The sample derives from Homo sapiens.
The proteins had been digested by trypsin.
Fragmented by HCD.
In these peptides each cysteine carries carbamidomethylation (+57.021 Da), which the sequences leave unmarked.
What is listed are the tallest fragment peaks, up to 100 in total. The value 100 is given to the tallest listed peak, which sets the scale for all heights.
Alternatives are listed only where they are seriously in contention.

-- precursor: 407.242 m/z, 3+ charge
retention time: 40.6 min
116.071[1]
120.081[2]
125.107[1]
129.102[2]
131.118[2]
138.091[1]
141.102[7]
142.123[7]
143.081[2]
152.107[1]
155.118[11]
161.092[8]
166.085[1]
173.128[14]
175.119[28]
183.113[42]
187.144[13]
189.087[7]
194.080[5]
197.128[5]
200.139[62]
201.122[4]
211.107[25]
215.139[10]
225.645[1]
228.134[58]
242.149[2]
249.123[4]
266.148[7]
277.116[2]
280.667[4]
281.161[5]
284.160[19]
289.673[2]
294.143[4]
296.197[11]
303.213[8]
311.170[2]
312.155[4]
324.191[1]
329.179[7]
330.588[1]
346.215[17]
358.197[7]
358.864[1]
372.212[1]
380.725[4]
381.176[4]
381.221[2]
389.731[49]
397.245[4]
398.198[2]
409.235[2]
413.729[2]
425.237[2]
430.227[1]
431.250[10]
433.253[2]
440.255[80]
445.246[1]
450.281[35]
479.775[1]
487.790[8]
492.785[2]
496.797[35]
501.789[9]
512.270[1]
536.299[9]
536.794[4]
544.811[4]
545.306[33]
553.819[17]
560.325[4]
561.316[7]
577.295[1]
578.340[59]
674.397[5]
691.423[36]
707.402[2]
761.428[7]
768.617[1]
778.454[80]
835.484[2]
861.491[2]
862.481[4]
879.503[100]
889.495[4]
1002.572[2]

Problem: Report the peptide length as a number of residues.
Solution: 10 amino acid residues.

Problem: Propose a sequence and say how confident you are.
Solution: LNITSLQFKR - very high, 99%

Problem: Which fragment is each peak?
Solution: 120.081 (F immonium) | 161.092 (int(TS-CO)) | 173.128 (int(SL-CO)) | 175.119 (y1) | 183.113 (int(SL-H2O)) | 187.144 (int(IT-CO)) | 189.087 (int(TS)) | 197.128 (int(IT-H2O)) | 200.139 (a2) | 201.122 (int(SL)) | 211.107 (b2-NH3) | 215.139 (int(IT)) | 225.645 (y3++) | 228.134 (b2) | 242.149 (int(LQ)) | 281.161 (y4-NH3++) | 289.673 (y4++) | 303.213 (y2) | 311.170 (int(NIT-H2O)) | 324.191 (b3-NH3) | 329.179 (int(NIT)) | 346.215 (y5++) | 380.725 (y6-H2O++) | 381.221 (y6-NH3++) | 389.731 (y6++) | 425.237 (b4-NH3) | 430.227 (int(TSLQ)) | 431.250 (y7-H2O++) | 433.253 (y3-NH3) | 440.255 (y7++) | 450.281 (y3) | 487.790 (y8-H2O++) | 496.797 (y8++) | 512.270 (b5-NH3) | 544.811 (y9-H2O++) | 545.306 (y9-NH3++) | 553.819 (y9++) | 560.325 (y4-H2O) | 561.316 (y4-NH3) | 578.340 (y4) | 674.397 (y5-NH3) | 691.423 (y5) | 761.428 (y6-NH3) | 778.454 (y6) | 861.491 (y7-H2O) | 862.481 (y7-NH3) | 879.503 (y7)